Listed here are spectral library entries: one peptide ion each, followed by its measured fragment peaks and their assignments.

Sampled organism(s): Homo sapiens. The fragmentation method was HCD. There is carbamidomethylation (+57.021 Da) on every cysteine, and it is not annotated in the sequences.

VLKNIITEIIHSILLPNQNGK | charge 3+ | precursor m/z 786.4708
1361.82	96 "b12"
1359.68	157
1272.64	299
1247.74	236
1221.66	125
1220.68	148 "y11"
1175.58	120
1134.68	167
1133.69	142
1116.65	107
1110.66	117
1095.67	158
1083.62	289 "y10"
1074.53	185
1073.62	233 "y19²⁺ isotope"
1073.13	150 "y19²⁺"
1065.63	339
1021.60	206
1020.61	203 "b18²⁺"
1009.59	599 "y18²⁺ isotope"
1009.09	364 "y18²⁺"
1008.64	175
1003.50	181
1000.58	111 "y18-NH3²⁺"
997.58	689
996.59	111 "y9"
952.55	101
907.52	174
904.43	319
895.52	180 "y16²⁺"
889.51	90
883.50	327 "y8"
839.47	118
791.35	175
781.46	138
770.42	272 "y7"
715.75	148 "y19³⁺"
678.26	144
671.33	155
657.33	999 "y6"
640.30	201 "y6-NH3"
639.32	93
636.82	300
610.84	123 "y11²⁺"
568.38	103 "b5"
565.18	125
504.82	101
499.29	281
488.28	142
457.27	107 "int(IITE)"
455.30	131 "b4"
355.20	103
344.18	102 "int(ITE)"
341.22	170 "int(NII)"
302.17	128
228.13	534
215.14	342
213.16	115 "b2"
200.14	916
187.14	410
185.16	350 "a2"
155.12	108
129.10	618 "y1-H2O"
110.07	149 "Imm-H"
Reliability: 99%

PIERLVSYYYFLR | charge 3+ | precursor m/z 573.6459
1097.81	60
1011.49	229 "y7"
958.53	229 "b8"
930.54	81 "a8"
924.46	68 "y6"
854.30	56
811.94	512 "y12²⁺ isotope"
811.43	332 "y12²⁺"
795.47	136 "b7"
777.46	230 "b7-H2O"
761.39	382 "y5"
754.89	413 "y11²⁺"
746.38	170 "y11-NH3²⁺"
708.43	69 "b6"
690.38	82 "y10²⁺"
688.35	45
680.44	62 "a6"
609.37	160 "b5"
598.33	753 "y4"
581.38	49
496.29	93 "b4"
435.27	325 "y3"
418.25	48 "y3-NH3"
399.24	51
398.24	47 "b7²⁺"
389.23	80 "b7-H2O²⁺"
341.22	47
340.73	182
311.36	36
306.99	41
305.19	92 "b5²⁺"
299.14	140
291.19	140
288.20	91 "y2"
278.60	38
271.18	45 "y2-NH3"
261.45	40
248.65	87 "b4²⁺"
223.11	170
211.14	40 "b2"
199.18	48
191.39	28
183.15	303 "a2"
175.12	369 "y1"
173.12	28
172.47	32
158.27	30
158.09	61 "y1-NH3"
147.11	35
143.12	24
136.08	999 "Imm-Y"
132.14	26
129.10	52
124.99	25
120.62	25
120.08	225 "Imm-F"
119.05	90
117.02	21
110.97	77
110.07	32
Reliability: 99%

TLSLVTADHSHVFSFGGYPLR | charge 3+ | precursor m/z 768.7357
1366.70	121 "y12"
1279.67	194 "y11"
1217.66	45
1142.61	239 "y10"
1048.52	60
1043.54	718 "y9"
1036.53	62 "y19-H2O²⁺"
1025.53	46 "b10"
991.56	63
948.46	48
945.48	59 "y17²⁺"
896.46	440 "y8"
895.95	107 "y16²⁺"
886.94	49 "y16-H2O²⁺"
847.42	41
811.43	41
809.44	164 "y7"
752.38	90 "y13²⁺"
749.45	63
748.34	106
743.88	73 "y13-H2O²⁺ isotope"
743.38	51 "y13-H2O²⁺"
730.33	60
724.36	47
720.35	61
701.36	47
662.37	348 "y6"
649.27	49
630.33	55
621.28	41
605.35	82 "y5"
524.25	36
512.21	76
425.18	42 "int(TADH)"
397.25	126 "b4-H2O"
385.26	162 "y3"
383.23	65
369.26	55
368.23	99 "y3-NH3"
365.22	38
356.15	52
325.23	39
302.17	136 "b3"
300.19	37 "int(SLV)"
296.20	47
284.16	377 "b3-H2O"
263.10	56
253.09	36 "int(DH)"
249.12	99
237.14	41 "int(HV)"
235.11	55 "int(FS)"
227.10	70
225.10	96 "int(HS)"
221.13	154
215.14	290 "b2"
201.12	170 "int(LS)"
187.15	999 "a2"
175.12	124 "y1"
173.13	188 "int(LS-CO)"
143.12	66
142.12	37
129.10	51
120.08	80 "Imm-F"
110.07	101 "Imm-H"
Reliability: 99%

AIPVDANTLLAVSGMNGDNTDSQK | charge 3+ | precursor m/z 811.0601
1537.69	84
1423.60	174 "y14"
1406.58	85 "y14-NH3"
1352.57	190 "y13"
1253.50	999 "y12"
1236.48	340 "y12-NH3"
1235.49	89 "y12-H2O"
1222.62	374
1221.62	184
1166.47	639 "y11"
1149.44	185 "y11-NH3"
1124.54	85
1109.45	282 "y10"
1079.60	79 "b11"
994.54	169
978.40	893 "y9"
961.38	220 "y9-NH3"
895.48	735 "b9"
878.46	330 "b9-NH3"
877.48	174 "b9-H2O"
867.48	83 "a9"
864.36	823 "y8"
824.45	365
807.42	236
806.44	145
782.40	103 "b8"
767.41	92
765.38	82
711.36	538
699.36	83
693.35	462
692.32	369 "y6"
682.34	99
675.29	81 "y6-NH3"
618.74	80 "y12-NH3²⁺"
611.82	337
611.31	291
598.28	295 "int(PVDANT)"
580.27	337
578.28	228 "y5"
541.29	129
515.24	81
498.29	94
497.78	183
497.23	293 "int(PVDAN)"
477.23	206 "y4"
448.25	646
412.73	604
383.19	146 "int(PVDA)"
362.20	299 "y3"
356.18	377
312.15	199 "int(PVD)"
258.14	140 "y2-NH3"
240.13	79
235.11	184
227.10	86
207.11	146
197.13	101 "int(PV)"
185.13	271 "b2"
169.13	162 "int(PV-CO)"
157.13	686 "a2"
147.11	155 "y1"
136.07	282
129.10	93 "y1-H2O"
Reliability: 99%